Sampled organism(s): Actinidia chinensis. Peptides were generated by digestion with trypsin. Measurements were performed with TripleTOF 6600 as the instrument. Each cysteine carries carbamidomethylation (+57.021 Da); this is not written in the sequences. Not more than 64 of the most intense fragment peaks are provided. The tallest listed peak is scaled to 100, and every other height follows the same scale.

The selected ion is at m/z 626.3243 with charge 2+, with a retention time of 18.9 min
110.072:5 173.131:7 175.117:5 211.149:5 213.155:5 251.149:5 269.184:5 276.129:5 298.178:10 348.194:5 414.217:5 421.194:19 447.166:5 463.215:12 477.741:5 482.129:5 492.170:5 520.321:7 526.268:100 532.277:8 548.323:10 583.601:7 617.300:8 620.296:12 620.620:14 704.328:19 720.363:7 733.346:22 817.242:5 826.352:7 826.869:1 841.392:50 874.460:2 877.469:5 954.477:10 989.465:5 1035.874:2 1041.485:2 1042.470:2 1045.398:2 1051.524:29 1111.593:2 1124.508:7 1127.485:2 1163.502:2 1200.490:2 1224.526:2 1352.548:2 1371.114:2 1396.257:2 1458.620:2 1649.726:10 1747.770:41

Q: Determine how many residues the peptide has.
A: Its length is 12 residues.

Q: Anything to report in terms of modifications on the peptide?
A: No reportable modification.

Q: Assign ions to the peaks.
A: 175.12 is y_1 +R, 532.28 is y_5, 704.33 is y_7 +GD, 841.39 is y_8 +H, 421.19 is y_8^2, 954.48 is y_9 +I, 477.74 is y_9^2, 1051.52 is y_10 +P, 526.27 is y_10^2, 298.18 is b_3 +SLP, 548.32 is b_5 +IH, 720.36 is b_7 +GD, 173.13 is a_2, 520.32 is a_5, 251.15 is internal IH, 110.07 is imm(H)

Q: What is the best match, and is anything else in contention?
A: SLPIHGDGSNVR
Probability correct: 99%
Next best: none found

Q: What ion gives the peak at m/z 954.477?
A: The signal at m/z 954.477 corresponds to y_9, namely the last 9 residues (IHGDGSNVR), charge 1+.

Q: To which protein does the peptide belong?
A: UDP-glucose 4,6-dehydratase (CEY00_Acc13954, A0A2R6QXA0), residues 212 to 223.